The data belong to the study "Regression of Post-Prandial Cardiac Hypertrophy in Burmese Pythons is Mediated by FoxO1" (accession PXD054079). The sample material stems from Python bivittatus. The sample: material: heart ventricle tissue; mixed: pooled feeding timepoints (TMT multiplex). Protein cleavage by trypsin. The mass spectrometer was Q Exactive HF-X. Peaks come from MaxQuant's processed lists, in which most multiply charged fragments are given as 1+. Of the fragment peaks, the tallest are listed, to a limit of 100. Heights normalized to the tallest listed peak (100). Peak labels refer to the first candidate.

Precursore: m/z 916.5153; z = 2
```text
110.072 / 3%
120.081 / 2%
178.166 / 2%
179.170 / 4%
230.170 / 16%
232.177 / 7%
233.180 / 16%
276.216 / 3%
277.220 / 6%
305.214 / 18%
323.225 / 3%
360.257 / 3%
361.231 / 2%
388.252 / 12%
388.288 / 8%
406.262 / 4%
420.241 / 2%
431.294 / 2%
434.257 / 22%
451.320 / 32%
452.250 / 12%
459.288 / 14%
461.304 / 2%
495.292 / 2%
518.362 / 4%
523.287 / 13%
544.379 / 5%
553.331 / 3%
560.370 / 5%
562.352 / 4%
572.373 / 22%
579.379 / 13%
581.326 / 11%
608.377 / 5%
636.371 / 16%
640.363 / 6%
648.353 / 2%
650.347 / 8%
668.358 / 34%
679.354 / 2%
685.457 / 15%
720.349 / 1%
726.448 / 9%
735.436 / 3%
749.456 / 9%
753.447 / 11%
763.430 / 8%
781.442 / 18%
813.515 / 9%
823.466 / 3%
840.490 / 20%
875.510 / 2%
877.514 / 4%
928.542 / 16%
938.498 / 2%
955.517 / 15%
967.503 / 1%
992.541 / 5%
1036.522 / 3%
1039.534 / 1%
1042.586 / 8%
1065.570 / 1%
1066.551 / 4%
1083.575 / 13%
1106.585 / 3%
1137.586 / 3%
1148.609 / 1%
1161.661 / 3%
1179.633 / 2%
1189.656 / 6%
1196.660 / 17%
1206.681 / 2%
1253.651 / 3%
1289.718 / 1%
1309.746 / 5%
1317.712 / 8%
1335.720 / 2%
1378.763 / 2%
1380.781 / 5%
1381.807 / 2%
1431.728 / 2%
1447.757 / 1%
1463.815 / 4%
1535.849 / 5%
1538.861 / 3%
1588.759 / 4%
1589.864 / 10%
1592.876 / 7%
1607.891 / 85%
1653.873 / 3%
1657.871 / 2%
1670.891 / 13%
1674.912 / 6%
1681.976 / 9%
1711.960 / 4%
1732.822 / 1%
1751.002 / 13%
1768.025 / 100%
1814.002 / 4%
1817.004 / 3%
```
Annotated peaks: y1 451.320 | y2 579.379 | y3 726.448 | y4 840.490 | y5 955.517 | y6 1083.575 | y7 1196.660 | y8 1309.746 | y9 1380.781 | b1 452.250 | b2 523.287 | b3 636.371 | b4 749.456 | b5 877.514 | b6 992.541 | b7 1106.585 | b8 1253.651 | y2-NH3 562.352 | y4-NH3 823.466 | y5-NH3 938.498 | y6-H2O 1065.570 | y6-NH3 1066.551 | y7-NH3 1179.633 | b2-CH4SO 459.288 | b3-CH4SO 572.373 | b4-CH4SO 685.457 | b5-CH4SO 813.515 | b6-CH4SO 928.542 | b7-CH4SO 1042.586 | b8-CH4SO 1189.656 | b9-CH4SO 1317.712 | a2 495.292 | a3 608.377 | imm F 120.081 | tag ion 305.214
Call: [TMTpro]-M[Oxidation]AILQDNFQK[TMTpro] - 99%
PTMs: a TMTpro tag on the N-terminus, oxidation on M1 and a TMTpro tag on K10 | Chemical formula: C69[13C]14H136N16[15N]4O23S | Theoretical neutral mass: 1831.0159 Da | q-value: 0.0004 | Taxon: Python bivittatus | Neutral mass: 1831.016 Da | Order not fixed by the main ion series: none